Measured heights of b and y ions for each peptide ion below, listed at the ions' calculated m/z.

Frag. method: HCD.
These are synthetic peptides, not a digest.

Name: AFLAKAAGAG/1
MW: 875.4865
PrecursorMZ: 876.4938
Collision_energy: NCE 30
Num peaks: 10
219.113 40 b_2
332.197 83 b_3
403.234 59 b_4
474.267 41 y_6
531.329 15 b_5
545.304 26 y_7
602.366 100 b_6
673.403 56 b_7
730.425 30 b_8
801.462 24 b_9

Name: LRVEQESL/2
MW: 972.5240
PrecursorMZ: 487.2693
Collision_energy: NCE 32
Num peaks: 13
132.102 67 y_1
219.134 57 y_2
270.192 13 b_2
313.685 8 b_5^2+
369.261 7 b_3
378.206 6 b_6^2+
421.722 16 b_7^2+
430.727 26 y_7^2+
498.303 44 b_4
626.362 68 b_5
755.405 100 b_6
842.437 45 b_7
860.447 14 y_7

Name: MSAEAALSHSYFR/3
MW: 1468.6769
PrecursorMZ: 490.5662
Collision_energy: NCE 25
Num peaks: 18
219.080 12 b_2
290.117 2 b_3
322.187 1 y_2
355.174 3 y_5^2+
398.690 3 y_6^2+
455.233 5 y_7^2+
485.251 3 y_3
490.751 11 y_8^2+
526.270 25 y_9^2+
572.283 6 y_4
590.791 20 y_10^2+
626.309 65 y_11^2+
669.826 100 y_12^2+
709.342 7 y_5
796.374 14 y_6
909.458 7 y_7
980.495 4 y_8
1051.532 3 y_9

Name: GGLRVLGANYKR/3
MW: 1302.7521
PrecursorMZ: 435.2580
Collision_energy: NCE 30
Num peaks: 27
115.050 5 b_2
175.119 43 y_1
228.134 5 b_3
233.642 19 y_3^2+
242.156 10 b_5^2+
290.664 28 y_4^2+
303.214 48 y_2
326.182 27 y_5^2+
327.208 6 b_7^2+
354.693 25 y_6^2+
384.235 38 b_4
411.235 10 y_7^2+
419.748 6 b_9^2+
460.769 8 y_8^2+
466.277 93 y_3
483.304 62 b_5
538.820 12 y_9^2+
580.320 91 y_4
595.362 22 y_10^2+
596.388 34 b_6
623.873 12 y_11^2+
651.357 26 y_5
653.409 100 b_7
708.379 83 y_6
724.446 57 b_8
821.463 7 y_7
838.489 21 b_9

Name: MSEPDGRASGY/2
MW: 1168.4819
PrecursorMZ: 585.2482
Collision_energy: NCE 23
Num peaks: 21
182.081 6 y_1
219.080 15 b_2
239.103 7 y_2
326.135 3 y_3
348.122 25 b_3
397.172 1 y_4
411.691 37 y_8^2+
466.201 2 b_9^2+
476.212 13 y_9^2+
494.711 3 b_10^2+
519.728 5 y_10^2+
560.202 2 b_5
610.294 7 y_6
725.321 4 y_7
773.325 1 b_7
822.374 100 y_8
844.362 2 b_8
931.394 3 b_9
951.417 13 y_9
988.415 2 b_10
1038.449 14 y_10

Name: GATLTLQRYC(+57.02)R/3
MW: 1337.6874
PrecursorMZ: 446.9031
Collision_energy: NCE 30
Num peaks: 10
129.066 9 b_2
175.119 4 y_1
230.114 6 b_3
327.661 1 y_4^2+
391.690 5 y_5^2+
448.232 15 y_6^2+
498.213 3 y_3
498.756 100 y_7^2+
555.298 45 y_8^2+
605.822 67 y_9^2+

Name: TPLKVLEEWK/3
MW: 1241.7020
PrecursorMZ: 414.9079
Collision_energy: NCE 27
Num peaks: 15
147.113 22 y_1
199.108 8 b_2
326.723 6 b_6^2+
333.192 31 y_2
462.235 12 y_3
466.266 24 y_7^2+
522.808 39 y_8^2+
539.355 4 b_5
571.334 100 y_9^2+
591.277 27 y_4
652.439 4 b_6
704.361 27 y_5
803.430 41 y_6
931.525 24 y_7
1044.609 4 y_8

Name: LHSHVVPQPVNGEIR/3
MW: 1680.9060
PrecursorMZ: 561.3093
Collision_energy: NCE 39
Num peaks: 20
175.119 17 y_1
238.124 2 b_4^2+
251.150 12 b_2
287.658 6 b_5^2+
288.203 24 y_2
337.193 8 b_6^2+
338.182 6 b_3
385.719 5 b_7^2+
392.719 6 y_7^2+
449.748 4 b_8^2+
474.267 9 y_4
475.241 27 b_4
574.310 36 b_5
588.310 49 y_5
673.378 40 b_6
687.378 17 y_6
784.431 100 y_7
898.489 7 b_8
912.490 2 y_8
1009.543 9 y_9

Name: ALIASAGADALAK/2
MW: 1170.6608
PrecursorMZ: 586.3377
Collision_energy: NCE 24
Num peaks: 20
147.113 6 y_1
185.128 57 b_2
218.150 5 y_2
298.213 47 b_3
331.234 1 y_3
369.250 23 b_4
402.217 2 y_9^2+
402.271 2 y_4
456.282 8 b_5
494.277 26 y_11^2+
517.298 6 y_5
527.319 9 b_6
550.819 2 y_12^2+
584.340 2 b_7
588.335 6 y_6
645.357 65 y_7
716.394 36 y_8
803.426 94 y_9
874.463 100 y_10
987.547 34 y_11

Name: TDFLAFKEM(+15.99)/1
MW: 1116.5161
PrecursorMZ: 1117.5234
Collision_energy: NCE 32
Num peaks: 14
166.053 3 y_1
217.082 14 b_2
295.096 15 y_2
364.150 100 b_3
423.191 88 y_3
477.234 47 b_4
548.271 69 b_5
570.259 75 y_4
641.296 36 y_5
695.340 26 b_6
754.380 9 y_6
823.435 5 b_7
901.449 13 y_7
952.477 46 b_8

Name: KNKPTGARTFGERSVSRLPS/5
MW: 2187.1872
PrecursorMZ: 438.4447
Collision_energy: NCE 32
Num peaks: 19
203.103 16 y_2
243.145 12 b_2
371.240 2 b_3
451.264 6 y_8^2+
472.288 2 y_4
515.786 18 y_9^2+
521.618 6 y_14^3+
540.625 64 y_15^3+
544.296 14 y_10^2+
559.320 8 y_5
572.976 1 b_16^3+
574.308 46 y_16^3+
606.659 100 y_17^3+
617.831 4 y_11^2+
644.344 1 b_12^2+
649.357 4 y_18^3+
658.388 2 y_6
668.354 4 y_12^2+
745.420 2 y_7

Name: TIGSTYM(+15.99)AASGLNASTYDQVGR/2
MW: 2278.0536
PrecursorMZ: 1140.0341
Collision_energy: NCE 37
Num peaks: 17
175.119 36 y_1
215.139 22 b_2
232.140 43 y_2
272.160 11 b_3
331.209 19 y_3
459.267 100 y_4
574.294 24 y_5
737.358 17 y_6
838.405 20 y_7
925.437 39 y_8
996.474 42 y_9
1110.517 57 y_10
1223.601 16 y_11
1280.623 63 y_12
1367.655 79 y_13
1438.692 51 y_14
1509.729 50 y_15

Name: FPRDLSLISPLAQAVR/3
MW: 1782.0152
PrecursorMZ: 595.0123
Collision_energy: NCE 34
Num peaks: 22
175.119 12 y_1
274.187 3 y_2
345.224 7 y_3
358.690 2 b_6^2+
377.732 45 y_7^2+
401.230 15 b_3
415.232 3 b_7^2+
421.248 11 y_8^2+
473.283 19 y_4
515.290 4 b_9^2+
516.257 3 b_4
544.320 58 y_5
563.816 3 b_10^2+
629.341 4 b_5
657.404 35 y_6
716.373 23 b_6
754.457 100 y_7
829.457 79 b_7
841.489 65 y_8
942.541 23 b_8
954.573 8 y_9
1029.573 16 b_9